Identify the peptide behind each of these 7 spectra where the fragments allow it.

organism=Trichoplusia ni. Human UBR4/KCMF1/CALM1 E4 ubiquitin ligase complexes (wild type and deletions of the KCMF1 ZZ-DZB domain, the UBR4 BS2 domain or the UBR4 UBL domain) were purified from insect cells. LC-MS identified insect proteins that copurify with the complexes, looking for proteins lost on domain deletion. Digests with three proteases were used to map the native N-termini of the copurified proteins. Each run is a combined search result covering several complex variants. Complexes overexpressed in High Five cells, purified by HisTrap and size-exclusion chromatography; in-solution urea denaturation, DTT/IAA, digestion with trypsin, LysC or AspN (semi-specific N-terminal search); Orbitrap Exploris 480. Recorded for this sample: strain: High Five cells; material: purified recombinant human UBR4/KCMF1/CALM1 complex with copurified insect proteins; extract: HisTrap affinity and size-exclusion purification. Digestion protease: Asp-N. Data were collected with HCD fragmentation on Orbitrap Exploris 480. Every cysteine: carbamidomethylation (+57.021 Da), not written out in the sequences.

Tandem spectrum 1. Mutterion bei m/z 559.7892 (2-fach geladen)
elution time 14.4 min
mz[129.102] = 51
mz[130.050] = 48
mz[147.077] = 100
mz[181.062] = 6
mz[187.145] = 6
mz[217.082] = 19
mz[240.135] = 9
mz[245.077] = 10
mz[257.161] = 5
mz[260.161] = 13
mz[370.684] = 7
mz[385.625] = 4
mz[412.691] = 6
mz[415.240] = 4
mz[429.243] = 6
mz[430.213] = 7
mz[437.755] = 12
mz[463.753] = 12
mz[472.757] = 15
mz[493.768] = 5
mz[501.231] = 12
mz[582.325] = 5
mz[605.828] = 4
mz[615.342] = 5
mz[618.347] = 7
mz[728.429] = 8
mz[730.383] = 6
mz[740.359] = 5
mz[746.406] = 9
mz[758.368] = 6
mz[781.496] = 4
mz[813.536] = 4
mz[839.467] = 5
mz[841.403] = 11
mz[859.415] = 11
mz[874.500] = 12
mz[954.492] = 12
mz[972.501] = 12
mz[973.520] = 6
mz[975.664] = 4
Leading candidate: DEKQKETIQ, probability 99%
Formula: C46H79N13O19; Bonds covered: 6 of 8; Observed mass: 1117.564 Da
Peak annotations:
mz[129.102] = 51 "unassigned"
mz[130.050] = 48 "y1-NH3"
mz[147.077] = 100 "y1"
mz[181.062] = 6 "unassigned"
mz[187.145] = 6 "unassigned"
mz[217.082] = 19 "a2"
mz[240.135] = 9 "unassigned"
mz[245.077] = 10 "b2"
mz[257.161] = 5 "KQ internal"
mz[260.161] = 13 "y2"
mz[370.684] = 7 "b6-H2O^2"
mz[385.625] = 4 "unassigned"
mz[412.691] = 6 "unassigned"
mz[415.240] = 4 "unassigned"
mz[429.243] = 6 "y7-NH3^2"
mz[430.213] = 7 "b7^2"
mz[437.755] = 12 "y7^2"
mz[463.753] = 12 "unassigned"
mz[472.757] = 15 "unassigned"
mz[493.768] = 5 "y8-NH3^2"
mz[501.231] = 12 "b4"
mz[582.325] = 5 "unassigned"
mz[605.828] = 4 "unassigned"
mz[615.342] = 5 "unassigned"
mz[618.347] = 7 "y5"
mz[728.429] = 8 "unassigned"
mz[730.383] = 6 "unassigned"
mz[740.359] = 5 "b6-H2O"
mz[746.406] = 9 "y6"
mz[758.368] = 6 "b6"
mz[781.496] = 4 "unassigned"
mz[813.536] = 4 "unassigned"
mz[839.467] = 5 "unassigned"
mz[841.403] = 11 "b7-H2O"
mz[859.415] = 11 "b7"
mz[874.500] = 12 "y7"
mz[954.492] = 12 "b8-H2O"
mz[972.501] = 12 "b8"
mz[973.520] = 6 "unassigned"
mz[975.664] = 4 "unassigned"

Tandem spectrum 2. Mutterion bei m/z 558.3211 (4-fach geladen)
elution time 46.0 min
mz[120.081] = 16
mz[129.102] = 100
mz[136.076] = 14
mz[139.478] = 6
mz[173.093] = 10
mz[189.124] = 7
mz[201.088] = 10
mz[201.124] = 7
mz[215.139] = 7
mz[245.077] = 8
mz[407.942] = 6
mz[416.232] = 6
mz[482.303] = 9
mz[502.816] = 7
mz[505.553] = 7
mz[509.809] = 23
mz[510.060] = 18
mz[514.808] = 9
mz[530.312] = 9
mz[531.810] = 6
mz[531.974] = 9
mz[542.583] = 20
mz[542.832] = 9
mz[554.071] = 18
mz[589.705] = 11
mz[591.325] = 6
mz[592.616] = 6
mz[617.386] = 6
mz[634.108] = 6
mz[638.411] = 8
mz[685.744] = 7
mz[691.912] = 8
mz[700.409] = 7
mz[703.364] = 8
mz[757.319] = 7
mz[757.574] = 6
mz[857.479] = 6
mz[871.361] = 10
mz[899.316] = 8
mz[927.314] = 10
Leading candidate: KKQLEETKSLTIKLENKEA, probability 60%
Observed mass: 2229.255 Da
Peak annotations:
mz[120.081] = 16 "unassigned"
mz[129.102] = 100 "b2^2"
mz[136.076] = 14 "unassigned"
mz[139.478] = 6 "unassigned"
mz[173.093] = 10 "unassigned"
mz[189.124] = 7 "unassigned"
mz[201.088] = 10 "y2-H2O"
mz[201.124] = 7 "unassigned"
mz[215.139] = 7 "unassigned"
mz[245.077] = 8 "unassigned"
mz[407.942] = 6 "unassigned"
mz[416.232] = 6 "y7^2"
mz[482.303] = 9 "unassigned"
mz[502.816] = 7 "unassigned"
mz[505.553] = 7 "unassigned"
mz[509.809] = 23 "unassigned"
mz[510.060] = 18 "unassigned"
mz[514.808] = 9 "unassigned"
mz[530.312] = 9 "unassigned"
mz[531.810] = 6 "unassigned"
mz[531.974] = 9 "unassigned"
mz[542.583] = 20 "unassigned"
mz[542.832] = 9 "unassigned"
mz[554.071] = 18 "p-NH3^4"
mz[589.705] = 11 "unassigned"
mz[591.325] = 6 "unassigned"
mz[592.616] = 6 "unassigned"
mz[617.386] = 6 "unassigned"
mz[634.108] = 6 "unassigned"
mz[638.411] = 8 "unassigned"
mz[685.744] = 7 "unassigned"
mz[691.912] = 8 "unassigned"
mz[700.409] = 7 "b12^2"
mz[703.364] = 8 "y6"
mz[757.319] = 7 "unassigned"
mz[757.574] = 6 "unassigned"
mz[857.479] = 6 "b7"
mz[871.361] = 10 "unassigned"
mz[899.316] = 8 "unassigned"
mz[927.314] = 10 "unassigned"

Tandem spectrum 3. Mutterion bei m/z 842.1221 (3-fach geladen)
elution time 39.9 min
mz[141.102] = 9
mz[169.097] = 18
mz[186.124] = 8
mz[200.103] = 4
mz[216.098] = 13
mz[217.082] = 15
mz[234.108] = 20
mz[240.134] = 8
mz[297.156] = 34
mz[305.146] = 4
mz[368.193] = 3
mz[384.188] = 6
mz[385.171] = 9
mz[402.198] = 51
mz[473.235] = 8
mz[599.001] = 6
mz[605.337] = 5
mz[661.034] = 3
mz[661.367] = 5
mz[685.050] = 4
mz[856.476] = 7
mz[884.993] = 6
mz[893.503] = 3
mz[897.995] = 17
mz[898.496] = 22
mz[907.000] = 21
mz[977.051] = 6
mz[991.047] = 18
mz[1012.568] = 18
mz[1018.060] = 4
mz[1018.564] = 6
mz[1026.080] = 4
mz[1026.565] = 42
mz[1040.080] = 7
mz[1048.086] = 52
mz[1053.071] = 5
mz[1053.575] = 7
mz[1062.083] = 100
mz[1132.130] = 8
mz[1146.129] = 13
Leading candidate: GTLKKDRIREEAAATATPAAAPAQS, probability 90%
Formula: C106H182N34O37; Bonds covered: 7 of 24; Observed mass: 2523.344 Da
Peak annotations:
mz[141.102] = 9 "PA-CO internal"
mz[169.097] = 18 "PA internal"
mz[186.124] = 8 "unassigned"
mz[200.103] = 4 "AQ internal"
mz[216.098] = 13 "y2-H2O"
mz[217.082] = 15 "y2-NH3"
mz[234.108] = 20 "y2"
mz[240.134] = 8 "PAA internal"
mz[297.156] = 34 "PAQ internal"
mz[305.146] = 4 "y3"
mz[368.193] = 3 "APAQ internal"
mz[384.188] = 6 "y4-H2O"
mz[385.171] = 9 "y4-NH3"
mz[402.198] = 51 "y4"
mz[473.235] = 8 "y5"
mz[599.001] = 6 "unassigned"
mz[605.337] = 5 "unassigned"
mz[661.034] = 3 "unassigned"
mz[661.367] = 5 "unassigned"
mz[685.050] = 4 "unassigned"
mz[856.476] = 7 "b16^2"
mz[884.993] = 6 "unassigned"
mz[893.503] = 3 "unassigned"
mz[897.995] = 17 "b17-H2O^2"
mz[898.496] = 22 "b17-H2O^2+i"
mz[907.000] = 21 "b17^2"
mz[977.051] = 6 "unassigned"
mz[991.047] = 18 "b19^2"
mz[1012.568] = 18 "unassigned"
mz[1018.060] = 4 "b20-NH3^2"
mz[1018.564] = 6 "b20-NH3^2+i"
mz[1026.080] = 4 "unassigned"
mz[1026.565] = 42 "b20^2"
mz[1040.080] = 7 "unassigned"
mz[1048.086] = 52 "unassigned"
mz[1053.071] = 5 "b21-H2O^2"
mz[1053.575] = 7 "b21-NH3^2"
mz[1062.083] = 100 "b21^2"
mz[1132.130] = 8 "unassigned"
mz[1146.129] = 13 "b23^2"

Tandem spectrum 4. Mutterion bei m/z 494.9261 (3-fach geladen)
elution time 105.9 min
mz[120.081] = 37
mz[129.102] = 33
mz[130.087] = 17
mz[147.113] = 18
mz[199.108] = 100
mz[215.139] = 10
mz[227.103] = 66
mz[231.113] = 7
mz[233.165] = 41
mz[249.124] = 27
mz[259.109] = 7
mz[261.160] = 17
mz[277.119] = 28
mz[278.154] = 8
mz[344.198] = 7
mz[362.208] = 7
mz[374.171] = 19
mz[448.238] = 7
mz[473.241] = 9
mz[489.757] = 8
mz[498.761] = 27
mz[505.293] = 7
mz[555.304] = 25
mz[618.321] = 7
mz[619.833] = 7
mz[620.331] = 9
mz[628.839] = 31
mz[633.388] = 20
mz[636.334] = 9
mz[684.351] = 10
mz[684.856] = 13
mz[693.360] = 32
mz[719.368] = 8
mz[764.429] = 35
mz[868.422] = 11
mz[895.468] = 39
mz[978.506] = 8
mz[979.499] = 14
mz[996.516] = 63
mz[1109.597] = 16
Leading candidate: PEFLTMMARKMK, probability 99%
Formula: C65H111N17O16S3; Bonds covered: 9 of 11; Observed mass: 1481.756 Da
Peak annotations:
mz[120.081] = 37 "immonium F"
mz[129.102] = 33 "y1-H2O"
mz[130.087] = 17 "y1-NH3"
mz[147.113] = 18 "y1"
mz[199.108] = 100 "a2"
mz[215.139] = 10 "LT internal"
mz[227.103] = 66 "b2"
mz[231.113] = 7 "unassigned"
mz[233.165] = 41 "FL-CO internal"
mz[249.124] = 27 "EF-CO internal"
mz[259.109] = 7 "EF-H2O internal"
mz[261.160] = 17 "FL internal"
mz[277.119] = 28 "EF internal"
mz[278.154] = 8 "y2"
mz[344.198] = 7 "FLT-H2O internal"
mz[362.208] = 7 "FLT internal"
mz[374.171] = 19 "b3"
mz[448.238] = 7 "y7^2"
mz[473.241] = 9 "unassigned"
mz[489.757] = 8 "y8-H2O^2"
mz[498.761] = 27 "y8^2"
mz[505.293] = 7 "unassigned"
mz[555.304] = 25 "y9^2"
mz[618.321] = 7 "unassigned"
mz[619.833] = 7 "y10-H2O^2"
mz[620.331] = 9 "y10-NH3^2"
mz[628.839] = 31 "y10^2"
mz[633.388] = 20 "y5"
mz[636.334] = 9 "unassigned"
mz[684.351] = 10 "y11-H2O^2"
mz[684.856] = 13 "y11-H2O^2+i"
mz[693.360] = 32 "y11^2"
mz[719.368] = 8 "unassigned"
mz[764.429] = 35 "y6"
mz[868.422] = 11 "unassigned"
mz[895.468] = 39 "y7"
mz[978.506] = 8 "y8-H2O"
mz[979.499] = 14 "y8-NH3"
mz[996.516] = 63 "y8"
mz[1109.597] = 16 "y9"

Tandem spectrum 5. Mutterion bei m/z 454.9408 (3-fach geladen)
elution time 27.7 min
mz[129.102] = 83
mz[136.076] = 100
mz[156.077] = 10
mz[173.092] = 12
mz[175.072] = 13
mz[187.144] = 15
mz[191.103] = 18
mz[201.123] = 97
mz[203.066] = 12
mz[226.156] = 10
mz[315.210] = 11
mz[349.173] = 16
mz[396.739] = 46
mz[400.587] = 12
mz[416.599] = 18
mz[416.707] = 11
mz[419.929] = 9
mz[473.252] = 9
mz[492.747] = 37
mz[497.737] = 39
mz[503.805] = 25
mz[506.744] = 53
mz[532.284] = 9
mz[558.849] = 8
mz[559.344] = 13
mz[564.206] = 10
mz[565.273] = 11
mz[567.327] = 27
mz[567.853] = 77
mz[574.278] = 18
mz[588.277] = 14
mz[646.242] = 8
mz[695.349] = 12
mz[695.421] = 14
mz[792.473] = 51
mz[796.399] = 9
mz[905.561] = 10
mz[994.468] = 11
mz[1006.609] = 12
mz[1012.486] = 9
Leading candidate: DIKTLPKKRTY, probability 99%
Formula: C62H107N17O17; Bonds covered: 7 of 10; Observed mass: 1361.801 Da
Peak annotations:
mz[129.102] = 83 "unassigned"
mz[136.076] = 100 "immonium Y"
mz[156.077] = 10 "unassigned"
mz[173.092] = 12 "unassigned"
mz[175.072] = 13 "unassigned"
mz[187.144] = 15 "unassigned"
mz[191.103] = 18 "unassigned"
mz[201.123] = 97 "a2"
mz[203.066] = 12 "unassigned"
mz[226.156] = 10 "PK internal"
mz[315.210] = 11 "unassigned"
mz[349.173] = 16 "unassigned"
mz[396.739] = 46 "y6^2"
mz[400.587] = 12 "unassigned"
mz[416.599] = 18 "y10^3"
mz[416.707] = 11 "unassigned"
mz[419.929] = 9 "unassigned"
mz[473.252] = 9 "unassigned"
mz[492.747] = 37 "unassigned"
mz[497.737] = 39 "unassigned"
mz[503.805] = 25 "y8^2"
mz[506.744] = 53 "unassigned"
mz[532.284] = 9 "unassigned"
mz[558.849] = 8 "y9-H2O^2"
mz[559.344] = 13 "y9-NH3^2"
mz[564.206] = 10 "unassigned"
mz[565.273] = 11 "unassigned"
mz[567.327] = 27 "y4"
mz[567.853] = 77 "y9^2"
mz[574.278] = 18 "unassigned"
mz[588.277] = 14 "unassigned"
mz[646.242] = 8 "unassigned"
mz[695.349] = 12 "unassigned"
mz[695.421] = 14 "y5"
mz[792.473] = 51 "y6"
mz[796.399] = 9 "unassigned"
mz[905.561] = 10 "y7"
mz[994.468] = 11 "unassigned"
mz[1006.609] = 12 "y8"
mz[1012.486] = 9 "unassigned"

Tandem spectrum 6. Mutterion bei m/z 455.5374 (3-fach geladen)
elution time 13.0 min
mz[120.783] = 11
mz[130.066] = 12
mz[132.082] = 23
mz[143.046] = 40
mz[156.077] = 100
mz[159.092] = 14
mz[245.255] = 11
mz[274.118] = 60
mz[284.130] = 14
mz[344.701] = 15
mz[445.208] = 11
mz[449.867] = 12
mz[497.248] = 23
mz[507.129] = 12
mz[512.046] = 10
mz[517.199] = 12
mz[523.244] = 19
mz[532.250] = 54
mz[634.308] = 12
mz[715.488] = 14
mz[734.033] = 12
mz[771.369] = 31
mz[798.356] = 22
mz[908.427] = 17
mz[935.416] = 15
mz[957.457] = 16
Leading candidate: DWPRQDHHHH, probability 85%
Formula: C59H77N23O16; Bonds covered: 4 of 9; Observed mass: 1363.590 Da
Peak annotations:
mz[120.783] = 11 "unassigned"
mz[130.066] = 12 "unassigned"
mz[132.082] = 23 "unassigned"
mz[143.046] = 40 "unassigned"
mz[156.077] = 100 "y1"
mz[159.092] = 14 "immonium W"
mz[245.255] = 11 "unassigned"
mz[274.118] = 60 "a2"
mz[284.130] = 14 "y4^2"
mz[344.701] = 15 "unassigned"
mz[445.208] = 11 "unassigned"
mz[449.867] = 12 "p-NH3^3"
mz[497.248] = 23 "PRQD internal"
mz[507.129] = 12 "unassigned"
mz[512.046] = 10 "unassigned"
mz[517.199] = 12 "unassigned"
mz[523.244] = 19 "y8-H2O^2"
mz[532.250] = 54 "y8^2"
mz[634.308] = 12 "PRQDH internal"
mz[715.488] = 14 "unassigned"
mz[734.033] = 12 "unassigned"
mz[771.369] = 31 "PRQDHH internal"
mz[798.356] = 22 "b6"
mz[908.427] = 17 "unassigned"
mz[935.416] = 15 "b7"
mz[957.457] = 16 "unassigned"

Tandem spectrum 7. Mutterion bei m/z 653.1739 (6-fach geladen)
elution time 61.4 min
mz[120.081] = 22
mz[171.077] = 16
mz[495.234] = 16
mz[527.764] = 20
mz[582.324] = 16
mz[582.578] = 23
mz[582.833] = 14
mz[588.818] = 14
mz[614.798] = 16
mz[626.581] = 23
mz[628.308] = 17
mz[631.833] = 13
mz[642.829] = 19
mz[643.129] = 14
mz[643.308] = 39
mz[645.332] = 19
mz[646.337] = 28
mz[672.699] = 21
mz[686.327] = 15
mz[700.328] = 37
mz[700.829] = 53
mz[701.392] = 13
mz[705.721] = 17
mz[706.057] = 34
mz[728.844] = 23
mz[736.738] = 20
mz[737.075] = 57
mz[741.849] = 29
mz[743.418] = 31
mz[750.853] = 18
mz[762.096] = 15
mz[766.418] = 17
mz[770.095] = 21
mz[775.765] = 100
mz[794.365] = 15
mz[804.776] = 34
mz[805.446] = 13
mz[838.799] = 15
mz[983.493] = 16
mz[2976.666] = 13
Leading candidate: DNRWRASPASSGNTSPIVLQRFYHQNQQRRSRV at M+2, probability 85%
Formula: C166H263N61O50; Bonds covered: 10 of 32; Observed mass: 3913.000 Da (M+2 peak)
Peak annotations:
mz[120.081] = 22 "immonium F"
mz[171.077] = 16 "unassigned"
mz[495.234] = 16 "unassigned"
mz[527.764] = 20 "b9^2"
mz[582.324] = 16 "unassigned"
mz[582.578] = 23 "unassigned"
mz[582.833] = 14 "unassigned"
mz[588.818] = 14 "unassigned"
mz[614.798] = 16 "b11^2"
mz[626.581] = 23 "unassigned"
mz[628.308] = 17 "unassigned"
mz[631.833] = 13 "unassigned"
mz[642.829] = 19 "unassigned"
mz[643.129] = 14 "unassigned"
mz[643.308] = 39 "b12^2"
mz[645.332] = 19 "unassigned"
mz[646.337] = 28 "y10-NH3^2"
mz[672.699] = 21 "y15^3"
mz[686.327] = 15 "unassigned"
mz[700.328] = 37 "b13^2"
mz[700.829] = 53 "b13^2+i"
mz[701.392] = 13 "unassigned"
mz[705.721] = 17 "y16^3"
mz[706.057] = 34 "y16^3+i"
mz[728.844] = 23 "unassigned"
mz[736.738] = 20 "unassigned"
mz[737.075] = 57 "unassigned"
mz[741.849] = 29 "b14-H2O^2"
mz[743.418] = 31 "y17^3"
mz[750.853] = 18 "b14^2"
mz[762.096] = 15 "unassigned"
mz[766.418] = 17 "unassigned"
mz[770.095] = 21 "unassigned"
mz[775.765] = 100 "y18^3"
mz[794.365] = 15 "b15^2"
mz[804.776] = 34 "y19^3"
mz[805.446] = 13 "unassigned"
mz[838.799] = 15 "unassigned"
mz[983.493] = 16 "b8"
mz[2976.666] = 13 "unassigned"